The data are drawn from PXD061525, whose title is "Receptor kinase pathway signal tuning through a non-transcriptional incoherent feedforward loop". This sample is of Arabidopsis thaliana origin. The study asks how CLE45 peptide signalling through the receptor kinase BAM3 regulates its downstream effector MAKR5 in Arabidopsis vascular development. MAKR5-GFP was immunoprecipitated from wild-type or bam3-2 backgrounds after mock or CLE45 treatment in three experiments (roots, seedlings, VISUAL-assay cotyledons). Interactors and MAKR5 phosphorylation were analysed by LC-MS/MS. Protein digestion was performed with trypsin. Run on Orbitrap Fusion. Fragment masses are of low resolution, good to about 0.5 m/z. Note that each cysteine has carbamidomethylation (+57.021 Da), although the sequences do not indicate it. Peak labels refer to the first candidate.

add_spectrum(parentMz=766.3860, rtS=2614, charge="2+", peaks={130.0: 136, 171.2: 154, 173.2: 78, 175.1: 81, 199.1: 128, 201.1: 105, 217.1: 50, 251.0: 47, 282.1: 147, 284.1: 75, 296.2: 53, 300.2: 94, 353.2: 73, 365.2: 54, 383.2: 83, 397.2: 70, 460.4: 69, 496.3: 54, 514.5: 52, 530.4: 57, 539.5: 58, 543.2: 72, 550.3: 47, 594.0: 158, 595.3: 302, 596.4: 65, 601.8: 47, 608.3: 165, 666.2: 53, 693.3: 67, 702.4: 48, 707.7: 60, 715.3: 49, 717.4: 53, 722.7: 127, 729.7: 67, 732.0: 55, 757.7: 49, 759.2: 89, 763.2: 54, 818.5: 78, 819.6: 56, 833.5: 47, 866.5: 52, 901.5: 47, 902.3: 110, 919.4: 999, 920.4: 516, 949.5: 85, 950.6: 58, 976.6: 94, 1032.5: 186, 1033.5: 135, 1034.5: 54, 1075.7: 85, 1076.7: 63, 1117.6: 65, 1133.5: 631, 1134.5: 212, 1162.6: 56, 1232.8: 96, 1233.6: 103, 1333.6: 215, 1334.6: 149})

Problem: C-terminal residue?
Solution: The residue is arginine (R).

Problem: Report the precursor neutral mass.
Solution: 1530.757 Da; that is (m/z − 1.00728) times 2.

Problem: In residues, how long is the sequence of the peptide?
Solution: 13 amino acid residues.

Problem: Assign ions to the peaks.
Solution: y7 919.4, y9 1133.5, y7 iso1 920.4, b6-H2O 595.3, y11 1333.6, y9 iso1 1134.5, y8 1032.5, a2 171.2, y11 iso1 1334.6, b3-H2O 282.1, y8 iso1 1033.5, b2 199.1, y7-NH3 902.3, b3 300.2, y1 175.1, y7++ 460.4, y5 693.3, y7-H2O 901.5

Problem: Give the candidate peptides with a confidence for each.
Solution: VVTVTLPEEEMER (very high, 99%)

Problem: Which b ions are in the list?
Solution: b2 and b3.